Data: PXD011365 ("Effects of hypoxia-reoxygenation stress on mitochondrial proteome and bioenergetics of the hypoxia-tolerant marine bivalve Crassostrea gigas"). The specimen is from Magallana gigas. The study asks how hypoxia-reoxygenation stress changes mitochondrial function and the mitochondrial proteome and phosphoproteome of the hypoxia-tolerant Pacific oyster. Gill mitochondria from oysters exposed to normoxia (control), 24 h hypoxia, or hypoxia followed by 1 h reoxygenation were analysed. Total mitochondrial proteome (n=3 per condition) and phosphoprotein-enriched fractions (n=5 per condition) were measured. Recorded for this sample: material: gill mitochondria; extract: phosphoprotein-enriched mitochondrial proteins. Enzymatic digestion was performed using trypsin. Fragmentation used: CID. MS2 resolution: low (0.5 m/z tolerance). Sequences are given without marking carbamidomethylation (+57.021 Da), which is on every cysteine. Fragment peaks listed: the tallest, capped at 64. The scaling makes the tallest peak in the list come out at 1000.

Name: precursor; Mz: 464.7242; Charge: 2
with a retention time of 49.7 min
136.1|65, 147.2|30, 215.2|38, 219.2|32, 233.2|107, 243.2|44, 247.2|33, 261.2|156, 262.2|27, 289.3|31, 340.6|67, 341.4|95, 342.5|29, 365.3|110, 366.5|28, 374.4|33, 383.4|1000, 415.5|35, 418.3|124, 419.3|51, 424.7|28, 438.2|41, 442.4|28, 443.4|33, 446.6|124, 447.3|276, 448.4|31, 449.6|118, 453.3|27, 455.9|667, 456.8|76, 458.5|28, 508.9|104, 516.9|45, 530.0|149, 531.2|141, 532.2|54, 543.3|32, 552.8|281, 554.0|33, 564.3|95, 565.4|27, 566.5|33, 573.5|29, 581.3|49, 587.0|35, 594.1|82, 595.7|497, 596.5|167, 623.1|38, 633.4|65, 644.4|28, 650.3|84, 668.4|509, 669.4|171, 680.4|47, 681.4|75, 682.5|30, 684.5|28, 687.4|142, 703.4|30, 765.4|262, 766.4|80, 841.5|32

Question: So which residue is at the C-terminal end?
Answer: Residue: lysine (K).

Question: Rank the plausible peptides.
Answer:
  YPSTDAFK	99%

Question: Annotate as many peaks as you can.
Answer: 147.2 is y1, 233.2 is a2, 243.2 is b2-H2O, 261.2 is b2, 365.3 is y3, 366.5 is y3 13C, 383.4 is y7(2+), 455.9 is precursor-H2O(2+), 564.3 is b5, 565.4 is b5 13C, 581.3 is y5, 650.3 is y6-H2O, 668.4 is y6, 669.4 is y6 13C, 765.4 is y7, 766.4 is y7 13C

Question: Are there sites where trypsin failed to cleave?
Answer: No missed sites.

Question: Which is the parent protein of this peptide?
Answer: FZ domain-containing protein (A0A8W8JEX0), residues 132 to 139; number of other genes with the same peptide: 2.